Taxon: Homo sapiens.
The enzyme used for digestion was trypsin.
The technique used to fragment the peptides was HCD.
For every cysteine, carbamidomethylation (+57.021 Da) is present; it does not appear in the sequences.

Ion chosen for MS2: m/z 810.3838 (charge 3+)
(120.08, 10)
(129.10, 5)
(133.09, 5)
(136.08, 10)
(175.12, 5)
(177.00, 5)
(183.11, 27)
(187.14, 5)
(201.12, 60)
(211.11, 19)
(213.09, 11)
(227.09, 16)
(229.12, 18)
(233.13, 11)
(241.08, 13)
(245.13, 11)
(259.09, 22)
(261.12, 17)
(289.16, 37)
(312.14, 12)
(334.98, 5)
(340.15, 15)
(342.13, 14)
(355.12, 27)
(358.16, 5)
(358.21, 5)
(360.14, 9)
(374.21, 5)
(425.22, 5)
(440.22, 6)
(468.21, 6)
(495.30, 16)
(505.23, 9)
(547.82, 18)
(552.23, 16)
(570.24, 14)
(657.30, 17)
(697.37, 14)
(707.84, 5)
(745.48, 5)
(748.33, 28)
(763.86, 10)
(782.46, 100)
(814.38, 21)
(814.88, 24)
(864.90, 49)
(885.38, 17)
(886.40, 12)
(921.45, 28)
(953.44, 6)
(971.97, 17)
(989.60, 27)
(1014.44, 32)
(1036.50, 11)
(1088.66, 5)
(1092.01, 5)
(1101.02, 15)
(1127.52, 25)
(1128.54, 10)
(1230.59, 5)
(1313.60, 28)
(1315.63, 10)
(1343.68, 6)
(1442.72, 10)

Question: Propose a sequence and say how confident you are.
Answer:
- EVEETLTTNVWIEHGWTDNR (99%)

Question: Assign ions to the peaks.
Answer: 175.12 -> y1, 289.16 -> y2, 505.23 -> y4, 748.33 -> y6, 885.38 -> y7, 1014.44 -> y8, 1127.52 -> y9, 1313.60 -> y10, 657.30 -> y10++, 763.86 -> y12++, 814.38 -> y13++, 864.90 -> y14++, 921.45 -> y15++, 971.97 -> y16++, 1101.02 -> y18++, 229.12 -> b2, 358.16 -> b3, 1092.01 -> y18-H2O++, 211.11 -> b2-H2O, 340.15 -> b3-H2O, 570.24 -> b5-H2O, 201.12 -> a2, 241.08 -> int. EE-H2O, 259.09 -> int. EE, 342.13 -> int. EET-H2O, 360.14 -> int. EET, 814.88 -> y13++ isotope

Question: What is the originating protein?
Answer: Acetylcholine receptor subunit delta (CHRND, Q07001), residues 68 to 87.

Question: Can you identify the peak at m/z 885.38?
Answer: Ion: y7. m/z: 885.38. Corresponds to the last 7 residues (HGWTDNR), charge 1+.